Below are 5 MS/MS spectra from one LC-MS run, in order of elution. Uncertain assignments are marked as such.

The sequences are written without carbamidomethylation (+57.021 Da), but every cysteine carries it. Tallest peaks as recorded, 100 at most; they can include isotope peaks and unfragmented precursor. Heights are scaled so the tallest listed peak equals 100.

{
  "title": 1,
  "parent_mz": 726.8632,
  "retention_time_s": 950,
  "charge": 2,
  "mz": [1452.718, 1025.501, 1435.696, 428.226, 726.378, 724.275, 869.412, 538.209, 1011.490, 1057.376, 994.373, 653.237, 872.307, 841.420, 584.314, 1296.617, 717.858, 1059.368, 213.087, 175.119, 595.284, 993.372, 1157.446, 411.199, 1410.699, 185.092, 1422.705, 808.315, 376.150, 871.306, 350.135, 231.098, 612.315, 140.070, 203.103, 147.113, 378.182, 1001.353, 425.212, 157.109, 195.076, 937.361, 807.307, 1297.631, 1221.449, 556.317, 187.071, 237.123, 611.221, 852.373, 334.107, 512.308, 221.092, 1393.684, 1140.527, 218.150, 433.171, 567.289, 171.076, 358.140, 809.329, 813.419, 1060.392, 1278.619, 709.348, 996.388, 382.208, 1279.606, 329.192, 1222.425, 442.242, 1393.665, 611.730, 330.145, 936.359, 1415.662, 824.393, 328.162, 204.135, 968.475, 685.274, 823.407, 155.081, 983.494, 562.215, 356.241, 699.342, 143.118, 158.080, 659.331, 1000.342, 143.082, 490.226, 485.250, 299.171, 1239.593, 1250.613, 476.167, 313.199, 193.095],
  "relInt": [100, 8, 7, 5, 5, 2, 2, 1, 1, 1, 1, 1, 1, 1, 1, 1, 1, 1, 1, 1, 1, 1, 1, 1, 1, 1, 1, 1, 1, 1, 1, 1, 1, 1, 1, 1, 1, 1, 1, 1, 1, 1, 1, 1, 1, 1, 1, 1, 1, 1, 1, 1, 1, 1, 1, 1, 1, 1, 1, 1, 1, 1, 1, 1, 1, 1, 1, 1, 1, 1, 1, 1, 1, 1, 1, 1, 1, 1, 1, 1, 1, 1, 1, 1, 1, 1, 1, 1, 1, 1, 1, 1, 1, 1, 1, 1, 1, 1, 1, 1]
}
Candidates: {"RGVDGVP(+15.99)GSP(+15.99)GPP(+15.99)GR": "35%"}
Interpreted peaks:
157.11: y1-H2O+
175.12: y1+
313.20: b3+
328.16: y3-NH3+
411.20: b4-NH3+
425.21: y4-NH3+
428.23: b4+
442.24: y4+
485.25: b5+
556.32: a6+
567.29: b6-NH3+
584.31: b6+
595.28: y6-NH3+
612.32: y6+
699.34: y7+
717.86: parent-H2O++
813.42: a9+
823.41: b9-H2O+
824.39: b9-NH3+
841.42: b9+
852.37: y9-NH3+
869.41: y9+
968.48: y10+
983.49: a11+
1011.49: b11+
1025.50: y11+
1140.53: y12+
1239.59: y13+
1250.61: a14+
1278.62: b14+
1279.61: y14-NH3+
1296.62: y14+
1297.63: y14+ iso1
1452.72: parent+

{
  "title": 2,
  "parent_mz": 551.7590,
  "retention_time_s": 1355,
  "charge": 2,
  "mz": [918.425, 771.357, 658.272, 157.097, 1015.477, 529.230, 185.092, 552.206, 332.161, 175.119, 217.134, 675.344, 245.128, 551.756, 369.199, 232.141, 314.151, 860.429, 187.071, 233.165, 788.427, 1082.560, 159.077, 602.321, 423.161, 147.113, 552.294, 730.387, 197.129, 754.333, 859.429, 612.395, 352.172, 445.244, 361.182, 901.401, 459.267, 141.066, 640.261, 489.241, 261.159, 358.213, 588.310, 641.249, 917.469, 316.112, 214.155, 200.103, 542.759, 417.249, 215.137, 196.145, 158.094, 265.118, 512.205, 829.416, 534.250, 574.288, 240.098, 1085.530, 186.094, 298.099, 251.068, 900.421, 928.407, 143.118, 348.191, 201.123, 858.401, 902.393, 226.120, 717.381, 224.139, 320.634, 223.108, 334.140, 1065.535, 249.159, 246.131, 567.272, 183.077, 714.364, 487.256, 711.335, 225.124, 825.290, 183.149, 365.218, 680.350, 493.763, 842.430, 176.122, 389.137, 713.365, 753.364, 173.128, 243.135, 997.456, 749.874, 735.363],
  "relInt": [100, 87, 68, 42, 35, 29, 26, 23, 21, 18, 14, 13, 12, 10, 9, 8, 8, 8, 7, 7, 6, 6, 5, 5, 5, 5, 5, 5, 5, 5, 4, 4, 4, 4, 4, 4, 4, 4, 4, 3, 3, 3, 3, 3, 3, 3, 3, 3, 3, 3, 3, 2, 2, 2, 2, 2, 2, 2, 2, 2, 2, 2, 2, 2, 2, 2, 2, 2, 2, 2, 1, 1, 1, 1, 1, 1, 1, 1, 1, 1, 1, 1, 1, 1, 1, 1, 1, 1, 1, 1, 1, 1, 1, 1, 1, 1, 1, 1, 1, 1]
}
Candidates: {"SPFLECHGR": "99%"}
Chemical formula: C47H71N15O14S | Explained intensity: 75%
Interpreted peaks:
157.10: a2+
158.09: y1-NH3+
175.12: y1+
176.12: y1+ iso1
185.09: b2+
186.09: b2+ iso1
215.14: int. LE-CO
217.13: int. PF-CO
225.12: int. LE-H2O
232.14: y2+
233.17: int. FL-CO
243.14: int. LE
245.13: int. PF
246.13: int. PF iso1
261.16: int. FL
265.12: y4++
298.10: int. CH
314.15: b3-H2O+
320.63: y5-H2O++
332.16: b3+
352.17: y3-NH3+
358.21: int. PFL
369.20: y3+
417.25: a4+
445.24: b4+
487.26: int. PFLE
512.21: y4-NH3+
529.23: y4+
542.76: parent-H2O++
551.76: parent++
574.29: b5+
640.26: y5-H2O+
641.25: y5-NH3+
658.27: y5+
754.33: y6-NH3+
771.36: y6+
900.42: y7-H2O+
901.40: y7-NH3+
918.43: y7+
928.41: b8+
1015.48: y8+

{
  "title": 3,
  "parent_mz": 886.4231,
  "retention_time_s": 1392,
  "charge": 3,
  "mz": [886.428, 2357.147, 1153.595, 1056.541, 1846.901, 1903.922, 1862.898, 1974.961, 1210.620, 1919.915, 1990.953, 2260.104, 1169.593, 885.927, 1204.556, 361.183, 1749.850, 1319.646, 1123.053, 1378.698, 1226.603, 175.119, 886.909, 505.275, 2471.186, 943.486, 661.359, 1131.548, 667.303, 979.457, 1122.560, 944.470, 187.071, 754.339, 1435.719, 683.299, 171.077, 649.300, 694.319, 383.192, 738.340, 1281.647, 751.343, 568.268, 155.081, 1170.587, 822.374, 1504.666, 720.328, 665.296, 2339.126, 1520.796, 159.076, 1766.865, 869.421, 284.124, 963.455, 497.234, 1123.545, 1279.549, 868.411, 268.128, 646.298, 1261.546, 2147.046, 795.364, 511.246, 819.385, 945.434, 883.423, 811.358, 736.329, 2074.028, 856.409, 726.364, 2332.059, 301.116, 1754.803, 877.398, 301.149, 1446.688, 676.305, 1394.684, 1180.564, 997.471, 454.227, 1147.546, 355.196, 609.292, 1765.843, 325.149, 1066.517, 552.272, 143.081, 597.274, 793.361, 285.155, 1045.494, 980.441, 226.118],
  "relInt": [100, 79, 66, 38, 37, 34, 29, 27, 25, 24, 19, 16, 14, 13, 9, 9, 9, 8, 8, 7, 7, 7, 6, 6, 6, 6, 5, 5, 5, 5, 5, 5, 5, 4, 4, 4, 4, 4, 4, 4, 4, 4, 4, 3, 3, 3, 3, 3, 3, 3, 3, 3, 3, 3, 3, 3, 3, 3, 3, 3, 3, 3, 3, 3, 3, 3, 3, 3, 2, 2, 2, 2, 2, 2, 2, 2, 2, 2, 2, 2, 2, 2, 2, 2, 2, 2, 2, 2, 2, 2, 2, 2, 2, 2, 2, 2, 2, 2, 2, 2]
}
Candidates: not identified

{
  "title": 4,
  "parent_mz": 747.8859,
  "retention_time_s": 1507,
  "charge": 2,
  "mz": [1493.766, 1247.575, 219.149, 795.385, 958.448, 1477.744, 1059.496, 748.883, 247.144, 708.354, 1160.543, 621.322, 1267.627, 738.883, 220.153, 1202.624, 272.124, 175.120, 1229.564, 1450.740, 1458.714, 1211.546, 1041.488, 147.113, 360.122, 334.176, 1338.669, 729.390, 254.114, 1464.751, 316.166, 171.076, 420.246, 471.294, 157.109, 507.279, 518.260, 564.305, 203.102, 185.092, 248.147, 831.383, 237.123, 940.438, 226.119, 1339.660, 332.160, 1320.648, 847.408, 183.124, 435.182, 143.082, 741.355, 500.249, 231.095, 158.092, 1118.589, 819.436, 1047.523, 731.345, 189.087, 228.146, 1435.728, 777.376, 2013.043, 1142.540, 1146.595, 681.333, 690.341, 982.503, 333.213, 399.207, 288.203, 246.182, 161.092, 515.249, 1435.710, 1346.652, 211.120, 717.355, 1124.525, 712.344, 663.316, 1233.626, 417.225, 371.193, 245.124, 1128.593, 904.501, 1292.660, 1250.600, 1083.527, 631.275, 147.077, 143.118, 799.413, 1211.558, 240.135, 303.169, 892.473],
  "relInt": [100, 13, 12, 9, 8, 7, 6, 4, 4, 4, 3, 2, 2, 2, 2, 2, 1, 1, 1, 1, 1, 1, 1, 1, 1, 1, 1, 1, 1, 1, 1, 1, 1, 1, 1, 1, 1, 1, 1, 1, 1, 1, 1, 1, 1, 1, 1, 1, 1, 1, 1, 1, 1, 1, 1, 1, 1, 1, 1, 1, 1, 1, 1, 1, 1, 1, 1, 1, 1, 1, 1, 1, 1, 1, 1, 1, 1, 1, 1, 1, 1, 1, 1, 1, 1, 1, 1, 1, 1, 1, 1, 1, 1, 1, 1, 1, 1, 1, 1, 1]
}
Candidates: {"RAPSTYGGGLSVSSR": "60%"}
Interpreted peaks:
157.11: y1-H2O+
158.09: y1-NH3+
175.12: y1+
211.12: b2-NH3+
228.15: b2+
245.12: y2-NH3+
332.16: y3-NH3+
515.25: b11-H2O++
518.26: y5-NH3+
738.88: parent-H2O++
819.44: y9+
847.41: b9+
982.50: y10+
1047.52: b11+
1083.53: y11+
1118.59: a12+
1128.59: b12-H2O+
1146.60: b12+
1233.63: b13+
1250.60: y13-NH3+
1267.63: y13+
1292.66: a14+
1320.65: b14+
1338.67: y14+

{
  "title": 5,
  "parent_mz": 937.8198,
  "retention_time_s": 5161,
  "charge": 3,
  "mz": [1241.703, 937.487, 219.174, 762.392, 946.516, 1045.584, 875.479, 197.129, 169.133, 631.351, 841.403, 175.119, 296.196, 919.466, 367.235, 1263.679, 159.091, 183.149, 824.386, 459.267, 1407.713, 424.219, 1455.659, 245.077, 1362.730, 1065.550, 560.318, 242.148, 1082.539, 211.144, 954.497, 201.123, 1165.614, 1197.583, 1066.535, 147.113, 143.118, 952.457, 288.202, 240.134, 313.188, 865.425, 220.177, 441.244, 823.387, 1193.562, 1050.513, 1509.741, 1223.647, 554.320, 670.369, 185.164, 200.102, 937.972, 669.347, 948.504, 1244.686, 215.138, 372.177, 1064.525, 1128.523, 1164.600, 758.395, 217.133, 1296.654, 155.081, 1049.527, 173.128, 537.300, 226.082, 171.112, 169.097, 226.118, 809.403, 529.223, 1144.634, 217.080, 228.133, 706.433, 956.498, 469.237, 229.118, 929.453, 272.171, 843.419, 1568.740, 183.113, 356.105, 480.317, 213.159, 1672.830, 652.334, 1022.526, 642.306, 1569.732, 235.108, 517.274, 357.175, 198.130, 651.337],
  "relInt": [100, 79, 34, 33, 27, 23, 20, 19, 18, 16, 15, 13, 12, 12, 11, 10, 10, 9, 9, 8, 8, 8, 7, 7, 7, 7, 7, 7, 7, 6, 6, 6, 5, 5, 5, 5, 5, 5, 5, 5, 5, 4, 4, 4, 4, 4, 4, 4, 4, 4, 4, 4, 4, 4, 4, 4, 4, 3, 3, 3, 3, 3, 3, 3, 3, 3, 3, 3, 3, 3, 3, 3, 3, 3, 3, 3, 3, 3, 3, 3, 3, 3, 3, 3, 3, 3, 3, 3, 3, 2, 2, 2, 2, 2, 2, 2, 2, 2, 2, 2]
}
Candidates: {"QALQLDGDLQEDEIPVVAIMATGGGIR isolated at M+2": "99%"}
Chemical formula: C120H201N33O42S | Explained intensity: 61%
Interpreted peaks:
143.12: int. VA-CO
169.13: int. PV-CO
171.11: int. VA
175.12: y1+
183.15: int. IP-CO
197.13: int. PV
198.13: int. PV iso1
200.10: b2+
201.12: int. LD-CO
211.14: int. IP
217.08: int. ED-CO
228.13: int. GGI
229.12: int. LD
242.15: int. LQ
245.08: int. ED
288.20: y2+
296.20: int. PVV
313.19: b3+
357.18: int. QLD
367.24: int. PVVA
424.22: b4-NH3+
441.24: b4+
459.27: y5+
480.32: int. PVVAI
537.30: b5-NH3+
554.32: b5+
560.32: y6+
631.35: y7+
651.34: b6-H2O+
652.33: b6-NH3+
669.35: b6+
762.39: y8+
823.39: b8-H2O+
824.39: b8-NH3+
841.40: b8+
875.48: y9+
919.47: y18-H2O++
946.52: y10+
954.50: b9+
1045.58: y11+
1064.53: b10-H2O+
1082.54: b10+
1144.63: y12+
1193.56: b11-H2O+
1241.70: y13+
1296.65: y25-H2O++
1455.66: b13+
1568.74: b14+
1569.73: b14+ iso1

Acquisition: Material from Homo sapiens was analysed. FFPE kidney sections; glomeruli laser-microdissected, heat-extracted in Tris/zwittergent, reduced (TCEP), alkylated, trypsin/LysC digested; nanoLC C18 80-min gradient, DDA on Orbitrap Exploris 480 or Q Exactive HF. Sample conditions: material: laser-microdissected glomeruli (FFPE kidney biopsy); clinical group: dense deposit disease. Protease: trypsin.